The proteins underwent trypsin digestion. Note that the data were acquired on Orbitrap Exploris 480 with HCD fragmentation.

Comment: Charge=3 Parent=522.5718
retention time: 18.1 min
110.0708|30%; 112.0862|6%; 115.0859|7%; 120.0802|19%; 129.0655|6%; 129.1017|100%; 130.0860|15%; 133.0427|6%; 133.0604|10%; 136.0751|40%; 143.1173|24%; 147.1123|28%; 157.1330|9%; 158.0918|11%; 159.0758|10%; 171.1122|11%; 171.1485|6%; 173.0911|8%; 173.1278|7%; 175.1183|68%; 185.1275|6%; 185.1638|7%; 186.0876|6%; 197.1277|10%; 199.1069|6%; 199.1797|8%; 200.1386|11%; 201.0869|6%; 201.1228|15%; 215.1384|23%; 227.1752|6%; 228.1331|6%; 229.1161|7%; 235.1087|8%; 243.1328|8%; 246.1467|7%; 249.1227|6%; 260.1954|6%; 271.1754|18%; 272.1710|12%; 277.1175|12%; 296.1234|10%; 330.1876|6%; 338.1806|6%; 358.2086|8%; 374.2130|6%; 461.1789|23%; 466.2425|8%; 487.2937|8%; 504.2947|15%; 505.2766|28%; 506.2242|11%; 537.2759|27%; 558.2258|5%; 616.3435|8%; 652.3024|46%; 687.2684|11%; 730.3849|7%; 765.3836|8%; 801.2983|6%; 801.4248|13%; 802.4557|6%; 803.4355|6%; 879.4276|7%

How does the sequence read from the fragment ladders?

The precursor is at m/z 522.5718, its charge is 3+, and its neutral mass is 1564.694 Da.

y ions, from the C-terminus, starting at water plus a proton (19.018):
y1 175.1183: +156.1005 = R
y2 338.1806: +163.0623 = Y
y3 466.2425: +128.0619 = Q
y4 537.2759: +71.0334 = A
y5 652.3024: +115.0265 = D
y6 765.3836: +113.0812 = L/I
y7 879.4276: +114.0440 = N
Going from the last y ion to the whole peptide (MH+): 686.27 = a stretch that the mass alone does not identify

b ladder, starting at 1.007 for a proton, read from the N-terminus:
b(n) 461.1789: +460.1716 = a stretch that the mass alone does not identify
b(n) 558.2258: +97.0469 = P
b(n) 687.2684: +129.0426 = E

Partial sequence: [460.1716]PENLDAQYR. Any L could be I.

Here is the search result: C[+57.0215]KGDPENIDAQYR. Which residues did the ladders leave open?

460.1716: C[+57.0215]KGD, 460.174 by calculation
The peptide's calculated mass is 1564.694 Da.

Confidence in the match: 99%
Assignments:
  112.0862 R-NH3 immonium
  133.0427 a1
  136.0751 Y immonium
  158.0918 y1-NH3
  175.1183 y1
  338.1806 y2
  461.1789 b4
  466.2425 y3
  537.2759 y4
  558.2258 b5
  652.3024 y5
  687.2684 b6
  765.3836 y6
  879.4276 y7